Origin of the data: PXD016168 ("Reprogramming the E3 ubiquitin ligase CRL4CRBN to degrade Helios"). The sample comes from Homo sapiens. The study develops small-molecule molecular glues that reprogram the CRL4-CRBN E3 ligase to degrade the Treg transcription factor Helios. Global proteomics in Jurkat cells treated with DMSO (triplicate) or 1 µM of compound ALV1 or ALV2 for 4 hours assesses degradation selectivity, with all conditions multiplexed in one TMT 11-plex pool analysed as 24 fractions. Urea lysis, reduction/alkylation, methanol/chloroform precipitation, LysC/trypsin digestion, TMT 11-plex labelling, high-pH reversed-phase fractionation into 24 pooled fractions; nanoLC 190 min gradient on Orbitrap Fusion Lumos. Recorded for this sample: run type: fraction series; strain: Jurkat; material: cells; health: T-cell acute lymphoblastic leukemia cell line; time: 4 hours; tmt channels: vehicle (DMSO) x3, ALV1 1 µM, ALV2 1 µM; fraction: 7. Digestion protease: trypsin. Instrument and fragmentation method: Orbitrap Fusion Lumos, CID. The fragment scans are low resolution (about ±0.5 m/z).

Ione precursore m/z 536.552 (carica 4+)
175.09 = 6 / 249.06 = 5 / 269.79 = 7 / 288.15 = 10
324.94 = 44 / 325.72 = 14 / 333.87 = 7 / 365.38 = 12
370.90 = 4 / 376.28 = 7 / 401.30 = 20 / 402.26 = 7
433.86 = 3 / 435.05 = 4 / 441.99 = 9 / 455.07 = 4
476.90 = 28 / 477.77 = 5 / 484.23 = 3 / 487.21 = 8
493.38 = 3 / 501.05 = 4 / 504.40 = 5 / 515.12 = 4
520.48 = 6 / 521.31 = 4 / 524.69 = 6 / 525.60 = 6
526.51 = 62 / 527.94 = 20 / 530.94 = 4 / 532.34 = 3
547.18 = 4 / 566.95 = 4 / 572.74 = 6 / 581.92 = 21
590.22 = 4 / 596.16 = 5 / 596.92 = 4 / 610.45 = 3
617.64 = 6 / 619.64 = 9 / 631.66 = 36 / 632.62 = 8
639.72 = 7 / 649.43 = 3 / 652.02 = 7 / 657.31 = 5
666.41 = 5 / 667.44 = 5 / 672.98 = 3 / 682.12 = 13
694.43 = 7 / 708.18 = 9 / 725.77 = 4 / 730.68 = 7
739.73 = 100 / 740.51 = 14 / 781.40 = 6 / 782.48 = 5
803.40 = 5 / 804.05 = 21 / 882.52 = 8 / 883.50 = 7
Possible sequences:
* [TMT6plex]-EQPRPDVPITDQHILR (near certain)
Modifications: a TMT 6/10/11-plex tag on the N-terminus
Backbone bonds with an ion: 9 of 15
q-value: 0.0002
Stretches of unproven order: E1-Q2, P3-D6, P8-I9, Q12-H13
Ion assignments:
739.73  b11 2+
526.51  b7 2+
631.66  b9 2+
476.90  b6 2+
581.92  b13 3+
401.30  y3
682.12  b10 2+
288.15  y2
619.64  b14 3+
441.99  y7 2+
882.52  y7
487.21  b2
402.26  y3 isotope
781.40  y6
175.09  y1
666.41  y5